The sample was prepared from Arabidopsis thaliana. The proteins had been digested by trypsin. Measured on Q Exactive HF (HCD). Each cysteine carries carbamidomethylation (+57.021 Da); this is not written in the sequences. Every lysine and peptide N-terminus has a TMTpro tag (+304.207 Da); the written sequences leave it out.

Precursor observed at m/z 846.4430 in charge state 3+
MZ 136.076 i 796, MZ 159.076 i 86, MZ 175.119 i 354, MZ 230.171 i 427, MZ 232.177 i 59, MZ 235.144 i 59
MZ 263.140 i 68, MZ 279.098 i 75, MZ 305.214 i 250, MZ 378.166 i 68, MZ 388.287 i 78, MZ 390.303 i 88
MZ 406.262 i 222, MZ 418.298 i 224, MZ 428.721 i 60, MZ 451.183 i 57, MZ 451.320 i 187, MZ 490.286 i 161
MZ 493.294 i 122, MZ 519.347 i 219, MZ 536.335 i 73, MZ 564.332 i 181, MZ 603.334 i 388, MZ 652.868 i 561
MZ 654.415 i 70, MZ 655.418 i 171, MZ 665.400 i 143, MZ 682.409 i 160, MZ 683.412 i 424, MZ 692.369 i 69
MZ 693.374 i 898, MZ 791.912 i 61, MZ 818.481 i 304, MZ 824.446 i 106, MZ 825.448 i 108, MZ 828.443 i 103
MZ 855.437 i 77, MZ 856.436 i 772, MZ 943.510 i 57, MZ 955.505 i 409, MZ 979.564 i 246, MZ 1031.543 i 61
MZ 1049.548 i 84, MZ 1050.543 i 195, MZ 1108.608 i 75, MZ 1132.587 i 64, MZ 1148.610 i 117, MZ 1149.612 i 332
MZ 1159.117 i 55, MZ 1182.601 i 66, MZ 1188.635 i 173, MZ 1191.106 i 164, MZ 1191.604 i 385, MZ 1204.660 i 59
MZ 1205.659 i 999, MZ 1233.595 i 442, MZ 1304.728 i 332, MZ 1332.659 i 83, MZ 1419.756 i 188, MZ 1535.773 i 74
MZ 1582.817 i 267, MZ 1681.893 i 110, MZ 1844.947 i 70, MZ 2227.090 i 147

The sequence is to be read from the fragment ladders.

The precursor at m/z 846.4430, charge 3+, has a neutral mass of 2536.307 Da.

y ladder as read from the C-terminus, with water plus a proton (19.018) as the base:
y1 175.119: +156.101 = R
y(n) 979.564: +804.445 = a gap (residues unknown)
y(n) 1108.608: +129.044 = E
y(n) 1205.659: +97.051 = P
y(n) 1304.728: +99.069 = V
y(n) 1419.756: +115.028 = D
y(n) 1582.817: +163.061 = Y
y(n) 1681.893: +99.076 = V
y(n) 1844.947: +163.054 = Y
Between the last y ion and the whole peptide (MH+): 692.37 = a gap (residues unknown)

The b-ion series, read from the N-terminus, with a start of 1.007 (one proton):
b1 406.262: +405.255 = T with the terminal +304.21
b2 493.294: +87.032 = S
b3 564.332: +71.038 = A
b4 693.374: +129.042 = E
b5 856.436: +163.062 = Y
b6 955.505: +99.069 = V
b8 1233.595: +278.090 = a gap that fits D + Y, or F + M, or M + M(+15.99) (order open)
b9 1332.659: +99.064 = V

So far the sequence reads TSAEYVYDVPE[gap 804.445]R, with masses in place of the unread parts.

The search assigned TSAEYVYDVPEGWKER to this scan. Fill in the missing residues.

804.445: GWK[TMTpro]E, 804.445 by calculation
Peptide mass: 2536.309 Da (calculated).

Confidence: near certain, 99%
Labelled peaks: 136.08 imm(Y) | 159.08 internal-SA | 175.12 y1 | 235.14 internal-YV-CO | 263.14 internal-YV | 279.10 internal-YD | 305.21 whole tag | 378.17 internal-VYD | 406.26 b1 | 451.18 internal-SAEY | 490.29 y5 2+ | 493.29 b2 | 536.34 a3 | 564.33 b3 | 603.33 y7 2+ | 652.87 y8 2+ | 693.37 b4 | 791.91 y10 2+ | 828.44 a5 | 856.44 b5 | 955.51 b6 | 979.56 y5 | 1031.54 internal-PEGWKE | 1108.61 y6 | 1188.64 y7-NH3 | 1205.66 y7 | 1233.60 b8 | 1304.73 y8 | 1332.66 b9 | 1419.76 y9 | 1582.82 y10 | 1681.89 y11 | 1844.95 y12